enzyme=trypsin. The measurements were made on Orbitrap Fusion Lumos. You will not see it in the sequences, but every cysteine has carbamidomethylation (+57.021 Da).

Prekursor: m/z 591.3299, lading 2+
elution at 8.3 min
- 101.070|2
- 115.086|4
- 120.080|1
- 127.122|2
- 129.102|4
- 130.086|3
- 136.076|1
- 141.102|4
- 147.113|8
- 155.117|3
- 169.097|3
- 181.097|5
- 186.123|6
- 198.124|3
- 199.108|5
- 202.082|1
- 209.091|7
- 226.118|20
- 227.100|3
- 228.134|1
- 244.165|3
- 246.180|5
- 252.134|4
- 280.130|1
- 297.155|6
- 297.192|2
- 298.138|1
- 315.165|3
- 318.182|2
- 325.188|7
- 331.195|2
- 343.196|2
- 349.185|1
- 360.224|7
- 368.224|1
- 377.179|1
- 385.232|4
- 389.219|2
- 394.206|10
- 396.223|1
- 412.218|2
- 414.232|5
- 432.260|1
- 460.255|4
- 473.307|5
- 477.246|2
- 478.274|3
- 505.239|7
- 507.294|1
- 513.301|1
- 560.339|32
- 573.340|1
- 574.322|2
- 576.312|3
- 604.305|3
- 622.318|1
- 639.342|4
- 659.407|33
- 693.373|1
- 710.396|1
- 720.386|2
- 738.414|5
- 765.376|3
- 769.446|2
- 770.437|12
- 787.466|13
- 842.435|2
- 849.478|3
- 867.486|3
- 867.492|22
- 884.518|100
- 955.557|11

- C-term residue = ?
  The residue is lysine (K).

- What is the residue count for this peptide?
  It has 11 residues.

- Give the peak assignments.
  y1 = 147.113, y2 = 246.180, y3 = 360.224, y4 = 473.307, y5 = 560.339, y6 = 659.407, y7 = 787.466, y8 = 884.518, y9 = 955.557, b2 = 227.100, b3 = 298.138, b6 = 622.318, y1-H2O = 129.102, y1-NH3 = 130.086, y3-NH3 = 343.196, y7-NH3 = 770.437, y7-H2O^2 = 385.232, y8-NH3 = 867.492, b2-H2O = 209.091, b3-H2O = 280.130, b4-H2O = 377.179, b5-H2O = 505.239, b6-H2O = 604.305, a2 = 199.108, int PA-CO = 141.102, int PA = 169.097, int PQ-CO = 198.124, int PQ = 226.118, int QV = 228.134, int APQ = 297.155, int QVS = 315.165, int PQV = 325.188, int PAPQ = 394.206, int APQV = 396.223, int PQVS = 412.218, int VSLN = 414.232, int PQVSLN = 639.342, imm. Q = 101.070

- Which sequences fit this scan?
  EPAPQVSLNVK (very high, 99%)